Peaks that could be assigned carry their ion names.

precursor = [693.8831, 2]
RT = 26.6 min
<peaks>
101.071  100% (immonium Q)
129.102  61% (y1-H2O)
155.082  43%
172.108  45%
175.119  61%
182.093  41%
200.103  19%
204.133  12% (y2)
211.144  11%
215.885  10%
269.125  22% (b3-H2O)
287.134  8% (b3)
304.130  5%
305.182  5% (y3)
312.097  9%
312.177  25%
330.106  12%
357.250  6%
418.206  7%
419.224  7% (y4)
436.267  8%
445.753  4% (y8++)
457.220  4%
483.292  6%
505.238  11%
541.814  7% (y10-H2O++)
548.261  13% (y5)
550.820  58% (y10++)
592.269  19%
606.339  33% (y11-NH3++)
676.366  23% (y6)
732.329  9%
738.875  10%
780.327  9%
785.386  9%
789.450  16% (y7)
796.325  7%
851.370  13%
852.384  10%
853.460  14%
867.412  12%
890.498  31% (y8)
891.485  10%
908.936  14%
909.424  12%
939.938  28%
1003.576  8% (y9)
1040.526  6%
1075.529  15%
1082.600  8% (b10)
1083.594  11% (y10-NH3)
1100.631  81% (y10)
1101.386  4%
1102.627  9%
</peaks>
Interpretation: ASQPLTLKENTGK (prob. 99%)
Modified residues: none | Molecular formula: C59H103N17O21 | Monoisotopic mass: 1385.7514 Da | Mass error: +0.1 ppm | Backbone bonds with an ion: 9 of 12 | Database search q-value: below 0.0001 | Protein: RecQ-mediated genome instability protein 1 (Rmi1, Q9D4G9) | Residues: 336-348 | Protein's organism: Mus musculus | Measured neutral mass: 1385.752 Da

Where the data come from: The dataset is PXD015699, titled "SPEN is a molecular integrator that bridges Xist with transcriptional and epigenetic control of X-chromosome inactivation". Organism: Mus musculus. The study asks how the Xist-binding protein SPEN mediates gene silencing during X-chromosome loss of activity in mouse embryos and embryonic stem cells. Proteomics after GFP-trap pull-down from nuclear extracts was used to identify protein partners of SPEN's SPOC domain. Experimental condition: material: nuclear extract; extract: GFP-trap immunoprecipitate. Proteins were proteolysed with trypsin. Setup: Q Exactive HF-X, HCD.